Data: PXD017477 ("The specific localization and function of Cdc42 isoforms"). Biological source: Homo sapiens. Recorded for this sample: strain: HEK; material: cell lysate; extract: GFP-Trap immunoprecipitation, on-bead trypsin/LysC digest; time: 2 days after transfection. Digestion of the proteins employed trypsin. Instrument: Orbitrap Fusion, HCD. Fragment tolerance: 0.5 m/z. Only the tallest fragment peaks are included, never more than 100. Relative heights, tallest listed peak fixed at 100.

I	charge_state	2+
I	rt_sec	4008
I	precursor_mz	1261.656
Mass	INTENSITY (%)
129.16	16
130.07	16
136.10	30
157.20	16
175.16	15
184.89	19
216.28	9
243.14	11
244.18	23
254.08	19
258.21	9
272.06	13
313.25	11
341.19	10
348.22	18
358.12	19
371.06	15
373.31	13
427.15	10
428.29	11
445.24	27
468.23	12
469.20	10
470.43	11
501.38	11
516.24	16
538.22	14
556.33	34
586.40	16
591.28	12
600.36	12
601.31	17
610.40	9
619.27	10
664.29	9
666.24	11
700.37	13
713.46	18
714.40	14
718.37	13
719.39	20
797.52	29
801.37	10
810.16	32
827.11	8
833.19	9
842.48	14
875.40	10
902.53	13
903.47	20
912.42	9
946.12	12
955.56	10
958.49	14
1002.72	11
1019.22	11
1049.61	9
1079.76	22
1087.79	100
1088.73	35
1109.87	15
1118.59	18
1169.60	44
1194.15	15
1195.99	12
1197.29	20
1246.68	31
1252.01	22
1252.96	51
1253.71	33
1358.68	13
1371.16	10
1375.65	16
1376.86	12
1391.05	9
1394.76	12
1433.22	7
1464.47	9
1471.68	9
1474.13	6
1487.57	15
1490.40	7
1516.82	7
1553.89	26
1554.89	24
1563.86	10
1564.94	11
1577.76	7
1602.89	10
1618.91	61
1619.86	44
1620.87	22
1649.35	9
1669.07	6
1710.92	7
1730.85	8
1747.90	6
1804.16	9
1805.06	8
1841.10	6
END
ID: ALYPSSVGQPFQ(+0.98)GAYLEINKNPK
Confidence: confident
Other candidates: none in contention
PTMs: deamidation on Q12; Formula: C116H176N28O35; Theoretical neutral mass: 2521.2853 Da; Intensity explained: 43%; Backbone bonds with an ion: 16 of 22; Protein: Unconventional myosin-Ib (MYO1B, O43795); Location: 953-975; Observed mass: 2521.297 Da; Order taken from the database: A1-L2, P10-F11, G13-A14, N19-K20, P22-K23
Marked peaks: 129.16 y1-H2O, 136.10 imm(Y), 157.20 a2, 244.18 y2, 341.19 y3-NH3, 348.22 b3, 358.12 y3, 427.15 b4-H2O, 445.24 b4, 468.23 y4-H2O, 591.28 a6, 600.36 y5, 601.31 b6-H2O, 619.27 b6, 700.37 b7-H2O, 713.46 y6, 718.37 b7, 810.16 y14²⁺, 842.48 y7, 875.40 a9, 903.47 b9, 955.56 y8, 1087.79 y20²⁺, 1118.59 y9, 1169.60 y21²⁺, 1246.68 y11, 1252.96 p-H2O²⁺, 1358.68 y12-NH3, 1375.65 y12, 1619.86 y14, 1620.87 y14 iso1, 1730.85 y15-NH3, 1747.90 y15